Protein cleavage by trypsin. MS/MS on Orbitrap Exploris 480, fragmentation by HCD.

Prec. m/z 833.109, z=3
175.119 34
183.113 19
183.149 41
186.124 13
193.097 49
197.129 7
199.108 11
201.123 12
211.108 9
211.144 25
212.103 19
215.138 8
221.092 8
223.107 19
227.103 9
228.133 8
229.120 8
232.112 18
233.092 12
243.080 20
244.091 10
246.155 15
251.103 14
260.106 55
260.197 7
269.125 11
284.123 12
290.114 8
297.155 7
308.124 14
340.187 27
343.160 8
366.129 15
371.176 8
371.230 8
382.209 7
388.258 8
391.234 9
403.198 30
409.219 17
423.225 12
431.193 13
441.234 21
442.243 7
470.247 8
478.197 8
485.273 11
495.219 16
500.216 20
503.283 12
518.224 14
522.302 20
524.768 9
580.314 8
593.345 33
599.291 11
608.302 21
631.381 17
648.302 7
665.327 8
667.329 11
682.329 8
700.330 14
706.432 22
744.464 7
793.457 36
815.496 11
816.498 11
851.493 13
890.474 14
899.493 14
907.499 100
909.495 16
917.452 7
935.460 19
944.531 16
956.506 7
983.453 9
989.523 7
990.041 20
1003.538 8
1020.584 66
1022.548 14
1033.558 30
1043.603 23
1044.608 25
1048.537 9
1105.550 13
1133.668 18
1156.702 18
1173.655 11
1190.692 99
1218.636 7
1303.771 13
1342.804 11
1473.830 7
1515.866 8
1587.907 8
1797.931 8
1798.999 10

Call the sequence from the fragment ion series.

The neutral mass of the precursor (m/z 833.109, 3+) is 2496.305 Da.

y ladder from the C-terminus, baseline water + proton = 19.018:
y1 175.119: +156.101 = R
y2 246.155: +71.036 = A
y3 409.219: +163.064 = Y
y4 522.302: +113.083 = L/I
y5 593.345: +71.043 = A
y6 706.432: +113.087 = L/I
y7 793.457: +87.025 = S
y8 907.499: +114.042 = N
y9 1020.584: +113.085 = L/I
y10 1133.668: +113.084 = L/I
y11 1190.692: +57.024 = G
y12 1303.771: +113.079 = L/I
Gap between the last y ion and the whole peptide (MH+): 1193.54 = an unassigned stretch

Here is the b series, read from the N-terminus and starting from a proton (1.007):
b2 260.106: +259.099 = a gap that fits C(+57.02) + V, or M + Q (order open)
b4 470.247: +210.141 = a gap that fits L/I + P (order open)
b5 599.291: +129.044 = E
b6 700.330: +101.039 = T
b ion 983.453: +283.123 = a gap that fits P + W (order open)

Between the cleavages of b 983.453 and y 1303.771, by the precursor mass: 211.10 = a gap that fits N + P (order open)

Putting the steps together: [259.099][210.141]ET[283.123][211.10]LGLLNSLALYAR. This is not a full sequence. L = Leu or Ile.

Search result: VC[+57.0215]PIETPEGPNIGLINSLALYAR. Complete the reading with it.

259.099 Da is VC[+57.0215], whose residues add up to 259.099.
210.141 Da is PI, whose residues add up to 210.137.
283.123 Da is PEG, whose residues add up to 283.117.
211.10 Da is PN, whose residues add up to 211.096.
Its calculated mass is 2496.305 Da, and the precursor gives 2496.305.

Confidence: 99%
Assignments:
  175.119 y1 +R
  246.155 y2 +A
  409.219 y3 +Y
  522.302 y4 +L
  593.345 y5 +A
  706.432 y6 +L
  793.457 y7 +S
  907.499 y8 +N
  1020.584 y9 +I
  1133.668 y10 +L
  1190.692 y11 +G
  1303.771 y12 +I
  899.493 y17 2+
  260.106 b2 +VC[+57.0215]
  470.247 b4 +PI
  599.291 b5 +E
  700.330 b6 +T
  983.453 b9 +PEG
  890.474 y8-NH3
  1173.655 y11-NH3
  682.329 b6-H2O
  232.112 a2
  269.125 int(GPN)
  284.123 int(PEG)
  340.187 int(PIE)
  371.176 int(C[+57.0215]PI)
  382.209 int(GPNI)
  441.234 int(PIET)
  495.219 int(PEGPN)
  500.216 int(C[+57.0215]PIE)
  608.302 int(PEGPNI)
  667.329 int(PIETPE)